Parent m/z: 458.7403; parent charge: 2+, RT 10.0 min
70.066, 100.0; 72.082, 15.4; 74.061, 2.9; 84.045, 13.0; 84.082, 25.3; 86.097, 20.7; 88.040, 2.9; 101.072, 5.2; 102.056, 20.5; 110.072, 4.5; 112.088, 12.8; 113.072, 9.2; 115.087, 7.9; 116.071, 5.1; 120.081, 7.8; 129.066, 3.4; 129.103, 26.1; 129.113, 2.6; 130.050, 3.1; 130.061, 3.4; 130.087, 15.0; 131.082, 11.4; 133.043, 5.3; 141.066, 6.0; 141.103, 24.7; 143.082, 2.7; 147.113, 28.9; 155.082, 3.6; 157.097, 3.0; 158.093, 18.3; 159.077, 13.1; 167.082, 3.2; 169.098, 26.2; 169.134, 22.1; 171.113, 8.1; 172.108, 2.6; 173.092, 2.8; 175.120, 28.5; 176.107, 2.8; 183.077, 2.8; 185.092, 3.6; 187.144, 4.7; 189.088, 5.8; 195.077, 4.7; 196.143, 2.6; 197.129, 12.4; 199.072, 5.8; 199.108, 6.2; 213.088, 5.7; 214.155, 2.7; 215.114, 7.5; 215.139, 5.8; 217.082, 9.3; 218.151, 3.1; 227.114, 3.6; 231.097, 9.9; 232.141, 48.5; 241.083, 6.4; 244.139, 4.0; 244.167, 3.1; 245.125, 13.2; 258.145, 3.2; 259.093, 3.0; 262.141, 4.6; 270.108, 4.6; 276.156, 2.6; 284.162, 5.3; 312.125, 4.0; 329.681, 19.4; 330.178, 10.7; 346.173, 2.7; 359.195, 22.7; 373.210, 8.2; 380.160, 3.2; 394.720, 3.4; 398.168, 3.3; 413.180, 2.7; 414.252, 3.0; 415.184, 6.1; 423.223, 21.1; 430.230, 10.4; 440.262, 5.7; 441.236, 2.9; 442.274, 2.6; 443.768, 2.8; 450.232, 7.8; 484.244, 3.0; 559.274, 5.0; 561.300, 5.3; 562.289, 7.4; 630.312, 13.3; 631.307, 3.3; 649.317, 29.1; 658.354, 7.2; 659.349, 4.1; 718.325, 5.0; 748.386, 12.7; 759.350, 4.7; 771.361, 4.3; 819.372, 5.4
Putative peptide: APVSGTQEK
Assignment confidence: near certain
PTMs: none
Formula: C38H65N11O15
Monoisotopic mass: 915.4662 Da
Precursor mass error: -0.1 ppm
Explained intensity: 41%
Bonds covered: 6 of 8
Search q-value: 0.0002
Organism: Homo sapiens
Order not fixed by the main ion series: G5-Q7
Ions assigned:
- immonium P, 70.066
- immonium V, 72.082
- immonium T, 74.061
- immonium E-H2O, 84.045
- immonium K-NH3, 84.082
- immonium Q, 101.072
- immonium E, 102.056
- y1-H2O, 129.103
- y1-NH3, 130.087
- a2, 141.103
- y1, 147.113
- b2, 169.098
- y2-H2O, 258.145
- y2, 276.156
- PVS internal, 284.162
- y8++, 423.223
- prec-NH3++, 450.232
- y5, 562.289
- y6-H2O, 631.307
- y6, 649.317
- y7, 748.386
Looks chimeric with: ASEAEAPDK/2 at m/z 459.21, with b2 159.077, y2 262.141, y3 359.195, y4 430.230, y5 559.274, y6 630.312, y7 759.350

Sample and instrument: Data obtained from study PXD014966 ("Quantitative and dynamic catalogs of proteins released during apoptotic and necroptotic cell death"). Sample origin: Homo sapiens. The sample: time: 7 h; method: label-free. Peptides were generated by digestion with trypsin. The data were collected using HCD fragmentation.